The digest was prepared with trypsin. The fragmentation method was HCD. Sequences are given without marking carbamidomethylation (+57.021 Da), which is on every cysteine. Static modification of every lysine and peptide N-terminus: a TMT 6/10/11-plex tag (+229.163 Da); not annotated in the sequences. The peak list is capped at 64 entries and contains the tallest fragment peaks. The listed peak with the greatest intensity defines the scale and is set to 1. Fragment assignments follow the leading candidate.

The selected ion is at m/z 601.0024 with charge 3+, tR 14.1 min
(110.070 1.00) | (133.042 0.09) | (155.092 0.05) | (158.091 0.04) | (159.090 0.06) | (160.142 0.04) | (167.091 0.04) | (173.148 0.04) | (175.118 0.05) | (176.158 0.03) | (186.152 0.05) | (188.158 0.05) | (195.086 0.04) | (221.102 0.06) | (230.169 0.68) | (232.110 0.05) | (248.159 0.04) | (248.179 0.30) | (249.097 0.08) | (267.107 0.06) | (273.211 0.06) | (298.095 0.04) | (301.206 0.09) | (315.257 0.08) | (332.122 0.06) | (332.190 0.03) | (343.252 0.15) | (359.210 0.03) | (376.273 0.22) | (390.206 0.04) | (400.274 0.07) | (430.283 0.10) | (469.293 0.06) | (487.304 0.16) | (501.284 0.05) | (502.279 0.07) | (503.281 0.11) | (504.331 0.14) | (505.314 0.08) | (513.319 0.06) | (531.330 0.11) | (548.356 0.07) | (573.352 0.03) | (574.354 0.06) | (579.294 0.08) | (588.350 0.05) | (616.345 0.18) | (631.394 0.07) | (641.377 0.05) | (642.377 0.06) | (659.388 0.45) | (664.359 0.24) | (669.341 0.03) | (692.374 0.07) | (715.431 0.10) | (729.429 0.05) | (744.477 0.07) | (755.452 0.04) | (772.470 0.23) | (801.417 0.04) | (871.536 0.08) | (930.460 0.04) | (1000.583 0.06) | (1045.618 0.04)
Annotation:
* 376.273 = y(1)
* 504.331 = y(2)
* 664.359 = y(3)
* 801.417 = y(4)
* 930.460 = y(5)
* 343.252 = b(1)
* 430.283 = b(2)
* 531.330 = b(3)
* 659.388 = b(4)
* 772.470 = b(5)
* 871.536 = b(6)
* 1000.583 = b(7)
* 487.304 = y(2)-17
* 513.319 = b(3)-18
* 641.377 = b(4)-18
* 315.257 = a(1)
* 631.394 = a(4)
* 744.477 = a(5)
* 249.097 = int(EH-18)
* 267.107 = int(EH)
* 298.095 = int(HC)
* 110.070 = imm H
* 133.042 = imm C(cam)
* 230.169 = whole tag
Sequence: LSTQLVEHCQK [99%]
Molecular formula: C72[13C]8H135N19[15N]2O23S
Precursor error: -6.4 ppm
Explained intensity: 63%
Order not fixed by the main ion series: none